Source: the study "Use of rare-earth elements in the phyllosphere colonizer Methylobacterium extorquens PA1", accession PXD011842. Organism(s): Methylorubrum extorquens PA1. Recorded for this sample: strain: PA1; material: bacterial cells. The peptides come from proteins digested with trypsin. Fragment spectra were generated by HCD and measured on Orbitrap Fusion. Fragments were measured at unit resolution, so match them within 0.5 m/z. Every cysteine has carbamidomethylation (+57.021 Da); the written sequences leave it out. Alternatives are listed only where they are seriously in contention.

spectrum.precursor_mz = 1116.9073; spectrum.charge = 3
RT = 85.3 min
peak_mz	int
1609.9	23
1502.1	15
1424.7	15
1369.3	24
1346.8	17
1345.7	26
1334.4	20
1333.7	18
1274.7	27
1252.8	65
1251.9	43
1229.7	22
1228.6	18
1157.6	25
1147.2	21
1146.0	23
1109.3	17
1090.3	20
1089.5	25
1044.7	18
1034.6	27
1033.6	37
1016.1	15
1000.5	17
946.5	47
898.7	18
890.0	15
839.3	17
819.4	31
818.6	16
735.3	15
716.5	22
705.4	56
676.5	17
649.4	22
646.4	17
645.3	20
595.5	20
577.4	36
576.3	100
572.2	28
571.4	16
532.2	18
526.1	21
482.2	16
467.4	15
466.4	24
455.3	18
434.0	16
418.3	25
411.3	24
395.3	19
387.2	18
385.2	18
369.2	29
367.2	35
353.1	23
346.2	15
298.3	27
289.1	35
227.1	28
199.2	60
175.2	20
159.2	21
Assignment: LLASVEAYPDLKSNQNFLALQSQLEGTENR [99%]
Modifications: none | Formula: C146H234N40O50 | Calculated monoisotopic mass: 3347.6997 Da | Precursor error: +0.1 ppm | Observed mass: 3347.700 Da
Peak assignments: 175.2 -> y1 +R | 289.1 -> y2 +N | 418.3 -> y3 +E | 576.3 -> y5 +GT | 705.4 -> y6 +E | 946.5 -> y8 +QL | 1033.6 -> y9 +S | 1274.7 -> y11 +LQ | 1345.7 -> y12 +A | 1089.5 -> y19^2 | 1146.0 -> y20^2 +L | 1251.9 -> y22^2 +PD | 227.1 -> b2 +LL | 298.3 -> b3 +A | 385.2 -> b4 +S | 1016.1 -> y18-H2O^2 | 466.4 -> b5-H2O | 199.2 -> a2 | 577.4 -> y5 13C | 1034.6 -> y9 13C | 1346.8 -> y12 13C